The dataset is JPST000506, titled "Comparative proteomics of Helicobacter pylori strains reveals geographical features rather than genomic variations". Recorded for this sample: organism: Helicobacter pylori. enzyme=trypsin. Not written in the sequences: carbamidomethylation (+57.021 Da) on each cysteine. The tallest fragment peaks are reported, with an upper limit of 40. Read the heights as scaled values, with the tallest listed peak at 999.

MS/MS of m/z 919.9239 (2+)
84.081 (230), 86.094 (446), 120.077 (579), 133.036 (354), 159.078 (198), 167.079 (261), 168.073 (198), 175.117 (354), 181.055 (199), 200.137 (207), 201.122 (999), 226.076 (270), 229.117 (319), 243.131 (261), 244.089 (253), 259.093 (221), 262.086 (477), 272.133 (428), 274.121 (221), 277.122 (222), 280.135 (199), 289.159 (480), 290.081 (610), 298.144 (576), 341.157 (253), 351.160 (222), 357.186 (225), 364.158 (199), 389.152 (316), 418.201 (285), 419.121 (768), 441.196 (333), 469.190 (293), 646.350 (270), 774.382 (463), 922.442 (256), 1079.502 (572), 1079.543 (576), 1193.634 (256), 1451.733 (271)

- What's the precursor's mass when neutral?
  (m/z − 1.00728) × 2 = 1837.833 Da.

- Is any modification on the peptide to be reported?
  None.

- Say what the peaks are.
  imm L/I 86.09
y1 175.12
a2 201.12
b2 229.12
y2-NH3 272.13
y2 289.16
y3 418.20
internal CEE 419.12
y9 1079.50

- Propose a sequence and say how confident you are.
  DLCEEISAFENLENR
Conf.: 0.99

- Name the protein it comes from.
  Adenylosuccinate synthetase (purA, A0AAE7TS92, Helicobacter pylori), residues 77 to 91.

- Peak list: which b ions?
  b2.